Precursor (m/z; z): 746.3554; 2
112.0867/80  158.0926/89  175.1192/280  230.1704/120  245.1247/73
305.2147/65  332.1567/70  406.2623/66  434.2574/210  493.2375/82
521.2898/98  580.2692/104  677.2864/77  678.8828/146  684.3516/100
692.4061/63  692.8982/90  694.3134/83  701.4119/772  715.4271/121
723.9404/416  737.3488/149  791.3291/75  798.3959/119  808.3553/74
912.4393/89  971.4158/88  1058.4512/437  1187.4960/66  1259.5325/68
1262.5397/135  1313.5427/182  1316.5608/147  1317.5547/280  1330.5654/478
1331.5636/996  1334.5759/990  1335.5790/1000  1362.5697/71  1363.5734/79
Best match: [+304.2071]-ESYNNSGSSSR
Confidence in the match: very strong
Modifications: a TMTpro tag on the N-terminus
Theoretical neutral mass: 1490.6922 Da
Precursor error: +2.7 ppm
Matched intensity: 29%
Cleavages seen: 7 of 10
From protein: AF4/FMR2 family member 4 (AFF4, Q9UHB7)
Residues: 154-164
Observed mass: 1490.696 Da
Residues the ladder does not order: G7-S10
Fragment ions:
- y10, 1058.45
- y1, 175.12
- b1, 434.26
- precursor-H2O++, 737.35
- b4, 798.40
- y6, 580.27
- b3, 684.35
- b2, 521.29
- b5, 912.44
- y1-NH3, 158.09
- y9, 971.42
- y7, 694.31
- y5, 493.24
- imm R-NH3, 112.09
- y7-NH3, 677.29
- y8-NH3, 791.33
- y8, 808.36
- y2-NH3, 245.12
- y3-NH3, 332.16
- a1, 406.26
- tag ion, 305.21

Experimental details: Sample details: organism: Homo sapiens; influenza A virus; strain: A549; material: cells; fraction: F13. Proteins were cut into peptides with trypsin. Fragment ions were generated by HCD.